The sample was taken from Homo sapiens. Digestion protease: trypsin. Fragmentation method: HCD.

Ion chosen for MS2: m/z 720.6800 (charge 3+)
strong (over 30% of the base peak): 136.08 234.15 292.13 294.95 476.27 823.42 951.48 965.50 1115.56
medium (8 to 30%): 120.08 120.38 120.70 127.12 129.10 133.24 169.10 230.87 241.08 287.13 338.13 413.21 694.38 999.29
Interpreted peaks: 234.15 (y(2)); 476.27 (y(4)); 694.38 (y(6)); 823.42 (y(7)); 951.48 (y(8)); 129.10 (y(1)-H2O); 413.21 (b(4)-NH3); 292.13 (int. YQ); 120.08 (immonium F); 136.08 (immonium Y)
Peptide candidates:
1. QTTVSNSQQAYQEAFEISK with an M+1 precursor | 0.85
Calculated mass: 2158.0178 Da
Backbone bonds with an ion: 5 of 18
Source protein: 14-3-3 protein beta/alpha (YWHAB, P31946)
Protein's organism: Homo sapiens
Precursor neutral mass: 2159.018 Da (M+1 peak)
Stretches of unproven order: Q1-Y11, A14-F15, E16-I17, S18-K19